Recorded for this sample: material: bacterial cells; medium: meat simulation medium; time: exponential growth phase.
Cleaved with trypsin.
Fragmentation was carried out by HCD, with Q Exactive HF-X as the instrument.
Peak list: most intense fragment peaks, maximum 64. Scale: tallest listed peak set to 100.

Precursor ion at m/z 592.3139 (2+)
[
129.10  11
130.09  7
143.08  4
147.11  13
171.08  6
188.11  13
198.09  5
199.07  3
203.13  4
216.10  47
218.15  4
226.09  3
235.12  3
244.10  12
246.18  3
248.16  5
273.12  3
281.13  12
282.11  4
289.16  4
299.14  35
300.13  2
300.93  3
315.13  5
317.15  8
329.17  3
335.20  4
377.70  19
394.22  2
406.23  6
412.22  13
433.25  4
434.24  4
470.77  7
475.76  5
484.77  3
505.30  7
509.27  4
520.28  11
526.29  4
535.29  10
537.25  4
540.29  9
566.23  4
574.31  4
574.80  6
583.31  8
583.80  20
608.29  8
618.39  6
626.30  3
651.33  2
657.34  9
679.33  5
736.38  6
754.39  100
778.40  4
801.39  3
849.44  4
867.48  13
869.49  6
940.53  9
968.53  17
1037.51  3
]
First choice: NEANHIVASTK (near certain)
Chemical formula: C49H82N16O18
Calculated mass: 1182.5993 Da
Bond coverage: 9 of 10
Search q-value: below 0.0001
Precursor neutral mass: 1182.613 Da
Peak identities: 147.11 is y1; 248.16 is y2; 335.20 is y3; 406.23 is y4; 505.30 is y5; 618.39 is y6; 869.49 is y8; 940.53 is y9; 470.77 is y9^2; 535.29 is y10^2; 244.10 is b2; 315.13 is b3; 679.33 is b6; 778.40 is b7; 849.44 is b8; 1037.51 is b10; 129.10 is y1-H2O; 130.09 is y1-NH3; 526.29 is y10-H2O^2; 226.09 is b2-H2O; 216.10 is a2; 583.31 is p-H2O^2; 583.80 is p-NH3^2